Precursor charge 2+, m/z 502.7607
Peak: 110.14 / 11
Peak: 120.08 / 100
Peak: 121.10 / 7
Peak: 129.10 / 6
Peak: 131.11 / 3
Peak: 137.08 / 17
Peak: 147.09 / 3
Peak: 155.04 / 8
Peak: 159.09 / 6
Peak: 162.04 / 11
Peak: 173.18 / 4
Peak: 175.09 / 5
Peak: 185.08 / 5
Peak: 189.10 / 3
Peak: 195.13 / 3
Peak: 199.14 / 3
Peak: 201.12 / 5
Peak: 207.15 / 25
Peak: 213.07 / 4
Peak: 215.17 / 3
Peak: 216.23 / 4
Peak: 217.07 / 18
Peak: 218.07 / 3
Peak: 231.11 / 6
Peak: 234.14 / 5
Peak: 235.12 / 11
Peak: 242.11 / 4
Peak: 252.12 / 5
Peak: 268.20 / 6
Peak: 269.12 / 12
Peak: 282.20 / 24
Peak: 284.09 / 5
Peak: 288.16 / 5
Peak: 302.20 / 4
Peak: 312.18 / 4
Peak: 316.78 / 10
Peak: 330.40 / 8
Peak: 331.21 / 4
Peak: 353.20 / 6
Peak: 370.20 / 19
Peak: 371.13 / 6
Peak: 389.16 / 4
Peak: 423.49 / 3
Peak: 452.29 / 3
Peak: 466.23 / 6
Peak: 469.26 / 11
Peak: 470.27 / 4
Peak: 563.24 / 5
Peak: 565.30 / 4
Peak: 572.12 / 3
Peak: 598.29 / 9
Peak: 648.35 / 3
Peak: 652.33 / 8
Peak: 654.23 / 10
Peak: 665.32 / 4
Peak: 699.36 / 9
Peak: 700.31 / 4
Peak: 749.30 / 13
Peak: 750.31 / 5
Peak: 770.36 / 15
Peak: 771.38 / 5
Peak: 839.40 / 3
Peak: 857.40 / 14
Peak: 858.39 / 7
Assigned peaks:
y1 +K[Label:13C(6)15N(2)]	155.04
y2 +N	269.12
y3 +T	370.20
y4 +V	469.26
y5 +E	598.29
y6 +T	699.36
y7 +A	770.36
y8 +S	857.40
b2 +FS	235.12
y1-H2O	137.08
y2-NH3	252.12
y3-NH3	353.20
y4-NH3	452.29
y8-H2O	839.40
b2-H2O	217.07
b3-H2O	288.16
b4-H2O	389.16
a2	207.15
y3 isotope	371.13
y4 isotope	470.27
y6 isotope	700.31
y7 isotope	771.38
y8 isotope	858.39
What it could be:
1. FSATEVTNK[Label:13C(6)15N(2)], 0.99
Monoisotopic mass: 1003.5066 Da
Explained intensity: 40%
Bonds covered: 8 of 8
Species: Homo sapiens

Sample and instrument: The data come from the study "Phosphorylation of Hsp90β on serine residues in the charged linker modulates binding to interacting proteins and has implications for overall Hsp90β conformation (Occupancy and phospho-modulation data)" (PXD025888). organism=Homo sapiens. The data come from Orbitrap Fusion. Fragment m/z values are accurate only to about 0.5.